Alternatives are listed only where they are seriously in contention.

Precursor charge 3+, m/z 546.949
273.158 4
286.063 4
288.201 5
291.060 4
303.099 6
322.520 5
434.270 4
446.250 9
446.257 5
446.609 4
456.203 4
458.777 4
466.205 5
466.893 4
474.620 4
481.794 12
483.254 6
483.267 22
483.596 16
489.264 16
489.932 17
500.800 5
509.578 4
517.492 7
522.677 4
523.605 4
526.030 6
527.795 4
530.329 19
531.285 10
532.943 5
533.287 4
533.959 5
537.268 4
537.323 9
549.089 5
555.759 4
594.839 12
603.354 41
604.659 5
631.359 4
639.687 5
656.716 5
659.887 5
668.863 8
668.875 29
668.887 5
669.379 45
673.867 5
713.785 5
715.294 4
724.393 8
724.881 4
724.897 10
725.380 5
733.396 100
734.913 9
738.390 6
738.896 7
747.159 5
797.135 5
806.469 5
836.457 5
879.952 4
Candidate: (+42.01)-MEMDKRIYLELR
Certainty: confident
Matched intensity: 55%; Cleavages seen: 7 of 11; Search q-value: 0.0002; Residues the ladder does not order: D4-K5, I7-Y8, L9-E10, L11-R12
Peak identities: 733.396 = y11^2+, 669.379 = y10^2+ isotope, 603.354 = y9^2+, 668.875 = y10^2+, 530.329 = y4, 489.264 = y11^3+, 594.839 = y9-NH3^2+, 481.794 = y7^2+, 724.897 = y11-H2O^2+ isotope, 446.250 = y10^3+, 537.323 = y8-NH3^2+, 724.393 = y11-H2O^2+, 303.099 = b2, 725.380 = y11-NH3^2+ isotope, 288.201 = y2, 806.469 = y6, 724.881 = y11-NH3^2+

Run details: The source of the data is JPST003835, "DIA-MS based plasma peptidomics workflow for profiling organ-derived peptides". The origin of the sample is Mus musculus. Sample conditions: material: cerebellum; extract: endogenous peptide extract. The experiment did not involve protease digestion of the sample. Recorded on timsTOF HT.